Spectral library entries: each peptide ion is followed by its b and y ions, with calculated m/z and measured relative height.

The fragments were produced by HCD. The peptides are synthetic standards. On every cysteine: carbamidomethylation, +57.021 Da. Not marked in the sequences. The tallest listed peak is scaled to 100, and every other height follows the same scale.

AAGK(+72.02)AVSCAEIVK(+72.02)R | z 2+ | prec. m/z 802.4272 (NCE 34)
143.081	27	b2
175.119	100	y1
329.182	93	b7++
375.235	26	y2
400.219	51	b4
471.256	42	b5
474.303	29	y3
570.325	13	b6
587.388	29	y4
716.430	22	y5
787.467	44	y6

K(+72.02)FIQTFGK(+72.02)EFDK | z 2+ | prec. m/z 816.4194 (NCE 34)
147.113	24	y1
262.140	19	y2
348.192	100	b2
409.208	33	y3
461.276	56	b3
538.251	30	y4
738.367	12	y5
795.388	54	y6
942.457	46	y7
1043.504	67	y8
1171.563	42	y9
1284.647	55	y10
1431.715	14	y11

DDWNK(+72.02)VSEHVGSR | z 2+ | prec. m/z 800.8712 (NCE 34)
175.119	20	y1
231.061	4	b2
262.151	3	y2
319.172	34	y3
417.140	12	b3
418.241	16	y4
531.183	13	b4
535.783	5	y9++
555.300	32	y5
592.805	6	y10++
684.342	12	y6
685.844	6	y11++
731.299	26	b5
771.374	100	y7
870.443	76	y8
1070.559	37	y9
1183.501	5	b9
1184.602	27	y10
1339.591	1	b11
1370.681	2	y11

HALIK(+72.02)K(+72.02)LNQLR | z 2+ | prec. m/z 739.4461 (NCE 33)
175.119	15	y1
209.103	100	b2
288.203	5	y2
322.187	36	b3
416.262	4	y3
435.271	15	b4
522.314	4	y7++
530.305	17	y4
635.388	9	b5
635.398	9	y9++
643.389	16	y5
835.504	9	b6
843.505	33	y6
948.588	4	b7
1043.621	68	y7
1062.631	3	b8
1156.705	63	y8
1190.689	2	b9
1269.789	97	y9
1340.826	53	y10

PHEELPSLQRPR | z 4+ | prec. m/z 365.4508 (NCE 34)
175.119	95	y1
235.119	93	b2
247.106	4	b4++
272.172	55	y2
285.172	8	y7+++
335.211	11	y5++
364.162	27	b3
378.727	62	y6++
427.254	100	y7++
493.204	43	b4
556.331	7	y4
669.415	4	y5
756.448	11	y6

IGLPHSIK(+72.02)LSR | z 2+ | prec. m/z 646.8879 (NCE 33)
171.113	9	b2
175.119	20	y1
262.151	5	y2
284.197	3	b3
375.235	5	y3
456.767	39	y7++
505.293	100	y8++
518.309	3	b5
561.835	5	y9++
575.351	10	y4
590.346	7	y10++
605.341	2	b6
688.435	14	y5
775.467	66	y6
912.526	29	y7
1009.579	59	y8
1031.625	3	b9
1179.684	4	y10

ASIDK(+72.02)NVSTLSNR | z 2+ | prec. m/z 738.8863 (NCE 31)
159.076	14	b2
175.119	12	y1
272.160	11	b3
289.162	8	y2
376.194	33	y3
387.187	27	b4
444.227	1	b8++
489.278	19	y4
545.796	2	y9++
587.304	4	b5
590.326	21	y5
603.310	1	y10++
651.830	1	b12++
659.852	1	y11++
677.358	100	y6
701.346	4	b6
776.426	36	y7
800.415	8	b7
887.447	1	b8
890.469	55	y8
988.495	1	b9
1090.585	29	y9
1101.579	2	b10
1205.612	34	y10
1302.654	1	b12
1318.696	1	y11